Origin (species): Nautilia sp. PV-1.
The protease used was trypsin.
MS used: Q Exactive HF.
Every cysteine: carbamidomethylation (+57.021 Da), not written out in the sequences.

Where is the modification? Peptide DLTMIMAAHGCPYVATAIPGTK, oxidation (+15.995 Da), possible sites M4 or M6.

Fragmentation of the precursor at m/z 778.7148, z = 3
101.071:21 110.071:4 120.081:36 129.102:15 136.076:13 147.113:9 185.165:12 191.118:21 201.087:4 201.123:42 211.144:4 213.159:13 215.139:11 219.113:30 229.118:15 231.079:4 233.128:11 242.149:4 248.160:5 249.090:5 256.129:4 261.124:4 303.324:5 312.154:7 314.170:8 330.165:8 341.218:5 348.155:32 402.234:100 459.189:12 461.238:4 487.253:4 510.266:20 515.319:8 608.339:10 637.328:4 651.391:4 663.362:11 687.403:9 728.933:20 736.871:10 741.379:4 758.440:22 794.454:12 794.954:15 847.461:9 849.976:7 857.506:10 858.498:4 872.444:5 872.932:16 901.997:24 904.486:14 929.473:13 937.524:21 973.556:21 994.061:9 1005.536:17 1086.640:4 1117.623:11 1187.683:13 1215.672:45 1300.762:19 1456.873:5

M4 is the modified position, so the peptide reads DLTM[Oxidation]IMAAHGCPYVATAIPGTK. M4 accounts for y17++ at 872.932 and y18++ at 929.473, which M6 cannot do.

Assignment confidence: near certain
Peak labels: imm. H (110.071); y1-H2O (129.102); imm. Y (136.076); y1 (147.113); a2 (201.123); b2 (229.118); y2 (248.160); int. PGT (256.129); b3-H2O (312.154); b3 (330.165); y4 (402.234); b4-H2O (459.189); y5 (515.319); y7 (687.403); y8 (758.440); y9 (857.506); y17++ (872.932); y18++ (929.473); y11 (1117.623)